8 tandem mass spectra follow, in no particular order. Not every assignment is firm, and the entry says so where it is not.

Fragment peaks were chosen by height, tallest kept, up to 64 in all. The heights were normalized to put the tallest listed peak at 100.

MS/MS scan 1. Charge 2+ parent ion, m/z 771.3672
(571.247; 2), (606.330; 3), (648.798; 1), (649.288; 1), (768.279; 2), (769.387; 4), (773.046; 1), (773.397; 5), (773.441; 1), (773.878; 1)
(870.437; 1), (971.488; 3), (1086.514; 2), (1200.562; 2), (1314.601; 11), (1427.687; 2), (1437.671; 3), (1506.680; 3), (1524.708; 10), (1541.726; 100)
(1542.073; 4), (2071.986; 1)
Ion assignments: 606.330 [y4], 769.387 [y5], 870.437 [y6], 971.488 [y7], 1086.514 [y8], 1200.562 [y9], 1314.601 [y10], 1427.687 [y11], 571.247 [b5], 648.798 [y10-18^2], 649.288 [y10-17^2], 1541.726 [precursor]
Call: NINNDTTYC[Carbamidomethyl]IK[Carboxymethyl]K
Probability: 65%
Next best: NINNDTTYC[Carbamidomethyl]IKK[Carboxymethyl] (5%)
The doubt is over which residue is modified.
Measured neutral mass: 1540.720 Da

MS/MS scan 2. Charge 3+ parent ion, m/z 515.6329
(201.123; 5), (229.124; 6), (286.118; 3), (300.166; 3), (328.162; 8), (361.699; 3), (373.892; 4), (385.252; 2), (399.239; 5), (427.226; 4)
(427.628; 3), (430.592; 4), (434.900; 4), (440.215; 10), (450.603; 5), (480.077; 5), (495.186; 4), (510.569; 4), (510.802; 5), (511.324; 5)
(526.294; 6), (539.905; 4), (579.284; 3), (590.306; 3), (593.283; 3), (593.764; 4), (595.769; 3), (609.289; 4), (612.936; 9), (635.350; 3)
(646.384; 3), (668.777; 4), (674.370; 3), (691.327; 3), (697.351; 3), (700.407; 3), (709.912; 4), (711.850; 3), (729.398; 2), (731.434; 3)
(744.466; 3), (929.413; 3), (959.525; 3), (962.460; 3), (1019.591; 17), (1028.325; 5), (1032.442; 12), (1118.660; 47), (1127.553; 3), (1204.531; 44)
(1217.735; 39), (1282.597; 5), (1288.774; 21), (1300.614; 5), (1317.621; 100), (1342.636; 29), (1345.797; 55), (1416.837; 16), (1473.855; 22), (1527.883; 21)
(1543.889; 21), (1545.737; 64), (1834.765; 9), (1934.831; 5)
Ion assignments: 385.252 [y3], 1019.591 [y8], 1118.660 [y9], 1217.735 [y10], 1288.774 [y11], 1345.797 [y12], 1416.837 [y13], 1473.855 [y14], 328.162 [b5], 427.226 [b6], 526.294 [b7], 700.407 [y13-17^2], 300.166 [a5], 635.350 [PK[Lactyl]LSH internal]
Call: AGAGAVVPK[Lactyl]LSHLPR
Probability: 90%
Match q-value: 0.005 | Protein: NADH dehydrogenase [ubiquinone] iron-sulfur protein 7, mitochondrial (Ndufs7, Q9DC70) | Protein's organism: Mus musculus | Measured neutral mass: 1543.877 Da

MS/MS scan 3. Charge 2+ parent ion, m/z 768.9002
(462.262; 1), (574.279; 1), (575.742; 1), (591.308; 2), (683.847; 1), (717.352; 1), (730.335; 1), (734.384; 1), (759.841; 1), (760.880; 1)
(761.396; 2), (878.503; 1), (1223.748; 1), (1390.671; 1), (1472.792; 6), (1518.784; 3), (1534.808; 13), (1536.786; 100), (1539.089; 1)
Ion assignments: 878.503 [y7], 730.335 [b7], 1390.671 [b12], 1536.786 [precursor]
Call: AKDEQSAVSM[Oxidation]LK[hydroxyisobutyryl]K
Probability: 25%
Next best: AKDEQSAVSM[Oxidation]LKK[hydroxyisobutyryl] (15%)
The doubt is over which residue is modified.
Measured neutral mass: 1535.786 Da

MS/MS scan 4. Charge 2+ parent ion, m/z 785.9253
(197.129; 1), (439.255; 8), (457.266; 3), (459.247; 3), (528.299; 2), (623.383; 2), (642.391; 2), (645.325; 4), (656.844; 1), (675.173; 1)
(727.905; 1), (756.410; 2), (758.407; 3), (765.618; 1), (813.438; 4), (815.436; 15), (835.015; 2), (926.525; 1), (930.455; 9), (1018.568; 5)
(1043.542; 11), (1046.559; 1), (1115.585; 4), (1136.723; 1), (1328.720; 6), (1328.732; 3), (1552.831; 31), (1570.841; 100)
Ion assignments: 459.247 [y3], 645.325 [y4], 758.407 [y5], 815.436 [y6], 930.455 [y7], 1043.542 [y8], 1328.720 [y10], 457.266 [b3], 528.299 [b4], 756.410 [b6], 813.438 [b7], 926.525 [b8], 439.255 [b3-18], 623.383 [b5-18], 1570.841 [precursor]
Call: ELK[hydroxyisobutyryl]ALDGLWHFR
Probability: 90%
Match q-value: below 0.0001 | Protein: Beta-glucuronidase (Gusb, P12265) | Protein's organism: Mus musculus | Measured neutral mass: 1569.836 Da

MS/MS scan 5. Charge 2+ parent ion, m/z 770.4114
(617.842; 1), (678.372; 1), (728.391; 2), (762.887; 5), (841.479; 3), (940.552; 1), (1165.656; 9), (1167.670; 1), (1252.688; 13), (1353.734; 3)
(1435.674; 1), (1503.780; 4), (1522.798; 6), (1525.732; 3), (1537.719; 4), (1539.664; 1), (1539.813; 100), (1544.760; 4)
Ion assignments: 728.391 [y5], 841.479 [y6], 940.552 [y7], 1165.656 [y9], 1252.688 [y10], 1353.734 [y11], 617.842 [y10-18^2], 1539.813 [precursor]
Call: WTSPQVIK[hydroxyisobutyryl]ETHK
Probability: 80%
Next best: WTSPQVIKETHK[hydroxyisobutyryl] (10%)
The doubt is over which residue is modified.
Protein: Delta-1-pyrroline-5-carboxylate dehydrogenase, mitochondrial (Aldh4a1, Q8CHT0) | Protein's organism: Mus musculus | Measured neutral mass: 1538.808 Da

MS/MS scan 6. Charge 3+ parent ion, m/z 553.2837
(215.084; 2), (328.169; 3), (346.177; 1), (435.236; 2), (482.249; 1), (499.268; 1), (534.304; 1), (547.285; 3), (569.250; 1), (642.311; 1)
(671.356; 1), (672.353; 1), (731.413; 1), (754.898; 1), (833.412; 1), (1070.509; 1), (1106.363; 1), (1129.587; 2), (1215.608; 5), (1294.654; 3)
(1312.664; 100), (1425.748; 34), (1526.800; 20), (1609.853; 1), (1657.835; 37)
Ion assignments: 435.236 [y3], 534.304 [y4], 671.356 [y5], 1215.608 [y9], 1312.664 [y10], 1425.748 [y11], 1526.800 [y12], 346.177 [b3], 1294.654 [y10-18], 754.898 [y12-18^2], 215.084 [b2-18], 328.169 [b3-18], 547.285 [precursor-18^3], 1657.835 [precursor], 642.311 [PSENK[hydroxyisobutyryl] internal]
Call: MTLPSENK[hydroxyisobutyryl]HVYPR
Probability: 90%
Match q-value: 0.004 | Protein: Acyl-coenzyme A diphosphatase NUDT19 (Nudt19, P11930) | Protein's organism: Mus musculus | Measured neutral mass: 1656.829 Da

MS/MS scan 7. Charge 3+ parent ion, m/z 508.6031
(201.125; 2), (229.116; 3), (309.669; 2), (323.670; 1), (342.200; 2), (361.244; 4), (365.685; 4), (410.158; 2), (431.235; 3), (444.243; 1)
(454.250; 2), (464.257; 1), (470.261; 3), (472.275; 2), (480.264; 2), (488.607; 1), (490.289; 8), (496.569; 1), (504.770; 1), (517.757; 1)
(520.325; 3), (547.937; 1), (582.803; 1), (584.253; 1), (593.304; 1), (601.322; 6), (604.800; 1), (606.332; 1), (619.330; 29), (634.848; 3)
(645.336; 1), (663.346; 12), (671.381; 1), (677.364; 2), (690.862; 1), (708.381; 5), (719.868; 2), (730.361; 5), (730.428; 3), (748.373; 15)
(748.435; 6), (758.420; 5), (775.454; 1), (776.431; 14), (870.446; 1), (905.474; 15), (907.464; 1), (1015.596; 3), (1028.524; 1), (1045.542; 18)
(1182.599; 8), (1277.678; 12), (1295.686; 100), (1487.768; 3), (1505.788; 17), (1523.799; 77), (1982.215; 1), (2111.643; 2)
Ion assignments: 361.244 [y2], 490.289 [y3], 619.330 [y4], 748.373 [y5], 431.235 [y6^2], 1045.542 [y8], 1182.599 [y9], 1295.686 [y10], 470.261 [y11^3], 229.116 [b2], 342.200 [b3], 663.346 [b6], 776.431 [b7], 905.474 [b8], 517.757 [b9^2], 472.275 [y3-18], 601.322 [y4-18], 730.361 [y5-18], 365.685 [y5-18^2], 1028.524 [y8-17], 582.803 [y9-18^2], 1277.678 [y10-18], 645.336 [b6-18], 758.420 [b7-18], 201.125 [a2], 748.435 [a7], 1523.799 [precursor]
Call: DLLHPSLEEEK[hydroxyisobutyryl]K
Probability: 90%
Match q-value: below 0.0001 | Protein: Small ribosomal subunit protein eS27-like (Rps27l, Q6ZWY3) | Protein's organism: Mus musculus | Measured neutral mass: 1522.787 Da

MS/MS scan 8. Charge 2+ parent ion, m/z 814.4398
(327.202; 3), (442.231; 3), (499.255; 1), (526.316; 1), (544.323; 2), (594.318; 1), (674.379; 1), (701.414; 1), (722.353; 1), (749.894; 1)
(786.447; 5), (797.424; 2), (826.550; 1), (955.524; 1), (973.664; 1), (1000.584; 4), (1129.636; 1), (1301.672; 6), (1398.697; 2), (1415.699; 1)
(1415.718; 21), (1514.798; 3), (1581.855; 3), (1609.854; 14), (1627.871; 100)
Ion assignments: 544.323 [y4], 786.447 [y6], 1000.584 [y7], 1129.636 [y8], 1301.672 [y10], 1415.718 [y11], 1514.798 [y12], 327.202 [b3], 442.231 [b4], 499.255 [b5], 955.524 [b8], 526.316 [y4-18], 1398.697 [y11-17], 1627.871 [precursor]
Call: LVNN[Deamidated]GEK[hydroxyisobutyryl]LEFLHK
Probability: 40%
Measured neutral mass: 1626.865 Da

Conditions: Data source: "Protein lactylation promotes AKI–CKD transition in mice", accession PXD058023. Species of origin: Mus musculus. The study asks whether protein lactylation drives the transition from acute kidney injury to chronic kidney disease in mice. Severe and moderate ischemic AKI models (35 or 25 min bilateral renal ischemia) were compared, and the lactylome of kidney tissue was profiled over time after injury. Proteolytic enzyme: trypsin. Instrument of acquisition: timsTOF Pro. Where isotope peaks gave a fragment's charge, it was converted to its singly charged m/z.